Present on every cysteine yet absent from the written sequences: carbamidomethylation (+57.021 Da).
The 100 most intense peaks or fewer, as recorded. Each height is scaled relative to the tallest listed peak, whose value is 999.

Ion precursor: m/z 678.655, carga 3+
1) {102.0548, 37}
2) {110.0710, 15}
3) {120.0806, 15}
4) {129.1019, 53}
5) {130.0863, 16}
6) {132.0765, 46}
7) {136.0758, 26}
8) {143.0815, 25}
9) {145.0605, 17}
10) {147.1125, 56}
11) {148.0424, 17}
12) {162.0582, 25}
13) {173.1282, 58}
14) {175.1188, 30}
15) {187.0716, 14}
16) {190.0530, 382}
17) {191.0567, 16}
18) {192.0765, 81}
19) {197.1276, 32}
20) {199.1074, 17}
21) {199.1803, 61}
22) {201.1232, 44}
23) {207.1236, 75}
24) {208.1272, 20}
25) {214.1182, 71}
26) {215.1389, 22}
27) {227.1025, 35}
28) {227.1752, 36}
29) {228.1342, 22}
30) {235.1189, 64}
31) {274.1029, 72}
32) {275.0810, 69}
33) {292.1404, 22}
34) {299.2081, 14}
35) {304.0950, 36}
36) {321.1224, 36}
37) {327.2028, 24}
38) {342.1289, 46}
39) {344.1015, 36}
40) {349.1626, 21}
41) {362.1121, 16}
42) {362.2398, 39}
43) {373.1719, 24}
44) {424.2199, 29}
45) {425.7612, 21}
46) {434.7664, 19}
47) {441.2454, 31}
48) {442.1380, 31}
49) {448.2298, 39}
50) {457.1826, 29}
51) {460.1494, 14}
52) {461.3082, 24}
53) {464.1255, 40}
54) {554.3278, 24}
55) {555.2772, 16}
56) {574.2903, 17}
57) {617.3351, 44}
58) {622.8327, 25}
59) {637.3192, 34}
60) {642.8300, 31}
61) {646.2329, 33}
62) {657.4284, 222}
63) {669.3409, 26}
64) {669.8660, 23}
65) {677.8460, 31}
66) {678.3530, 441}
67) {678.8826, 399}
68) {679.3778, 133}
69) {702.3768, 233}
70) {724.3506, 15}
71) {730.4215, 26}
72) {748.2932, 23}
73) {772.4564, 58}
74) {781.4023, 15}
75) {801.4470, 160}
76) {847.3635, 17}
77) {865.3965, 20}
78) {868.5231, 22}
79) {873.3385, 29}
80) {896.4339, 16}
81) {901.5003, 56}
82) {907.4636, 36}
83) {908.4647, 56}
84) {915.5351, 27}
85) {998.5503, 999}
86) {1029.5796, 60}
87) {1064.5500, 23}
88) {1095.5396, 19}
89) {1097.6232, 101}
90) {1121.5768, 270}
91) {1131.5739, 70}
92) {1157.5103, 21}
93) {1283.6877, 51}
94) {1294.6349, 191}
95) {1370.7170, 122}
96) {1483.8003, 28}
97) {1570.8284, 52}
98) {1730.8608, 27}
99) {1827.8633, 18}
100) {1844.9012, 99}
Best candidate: (+42.01)-M(+15.99)NCSISGEVPEDPVVSKK (confidence 99%)
Modified residues: acetylation on the N-terminus and oxidation on M1 | Formula: C84H140N22O32S2 | Calculated monoisotopic mass: 2032.9445 Da | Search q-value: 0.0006
Fragment ions: 998.5503: y9+ | 190.0530: b1+ | 657.4284: y6+ | 1370.7170: y13+ | 1097.6232: y10+ | 1844.9012: y17+ | 274.1029: internal SGE | 275.0810: internal NC | 772.4564: y7+ | 173.1282: internal SI-CO | 147.1125: y1+ | 901.5003: y8+ | 129.1019: y1-H2O+ | 1570.8284: y15+ | 1283.6877: y12+ | 342.1289: internal PED | 201.1232: internal SI | 464.1255: b3+ | 362.2398: y3+ | 102.0548: Imm-E | 344.1015: internal NCS-H2O | 304.0950: b2+ | 227.1025: internal PE | 637.3192: internal PEDPVV | 646.2329: b5-H2O+ | 197.1276: internal VP | 873.3385: b8-CH4SO+ | 1483.8003: y14+ | 1730.8608: y16+ | 162.0582: a1+ | 461.3082: y4+ | 373.1719: internal SGEV | 1827.8633: y17-NH3+ | 199.1074: internal PE-CO | 145.0605: internal SG | 130.0863: y1-NH3+ | 191.0567: b1+ 13C | 362.1121: internal NCS | 187.0716: internal GE

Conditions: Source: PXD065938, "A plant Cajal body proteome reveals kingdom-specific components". Sample species: Nicotiana benthamiana. Experimental condition: material: leaf nuclear fractions and isolated Cajal bodies; extract: fluorescence-activated sorted nuclei and particles, crosslink reversed; method: label-free, Orbitrap Exploris 480, top20 HCD; pooled peak list. Protease: trypsin. Fragments with a clear isotope pattern were recalculated as singly charged ions.